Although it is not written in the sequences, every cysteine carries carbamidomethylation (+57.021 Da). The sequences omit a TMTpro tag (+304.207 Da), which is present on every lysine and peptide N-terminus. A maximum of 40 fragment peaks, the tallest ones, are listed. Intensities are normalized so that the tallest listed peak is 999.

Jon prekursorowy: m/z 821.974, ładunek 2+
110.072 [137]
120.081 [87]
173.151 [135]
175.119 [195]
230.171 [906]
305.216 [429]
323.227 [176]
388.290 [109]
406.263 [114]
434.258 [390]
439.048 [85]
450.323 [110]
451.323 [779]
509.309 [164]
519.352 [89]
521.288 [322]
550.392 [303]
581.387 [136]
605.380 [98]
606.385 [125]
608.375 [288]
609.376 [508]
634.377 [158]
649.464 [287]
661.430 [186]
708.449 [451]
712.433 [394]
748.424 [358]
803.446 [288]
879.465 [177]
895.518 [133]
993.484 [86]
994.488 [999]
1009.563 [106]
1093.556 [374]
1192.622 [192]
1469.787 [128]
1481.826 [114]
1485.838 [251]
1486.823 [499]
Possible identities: {"ESLNMDVVK": "firm, 99%"}
Modifications: only the fixed ones | Monoisotopic mass: 1641.9257 Da | Explained intensity: 48% | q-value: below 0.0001
Peak labels:
cleaved tag 305.216
a1 406.263
b1 434.258
y1 451.323
b2 521.288
y2 550.392
a3 606.385
b3 634.377
y3 649.464
b4 748.424
b5 879.465
y5 895.518
b6 994.488
y6 1009.563
b7 1093.556
b8 1192.622

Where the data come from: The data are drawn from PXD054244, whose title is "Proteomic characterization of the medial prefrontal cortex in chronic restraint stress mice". Sample organism: Mus musculus. Sample details: material: medial prefrontal cortex. Digestion protease: trypsin. The data come from Orbitrap Fusion Lumos.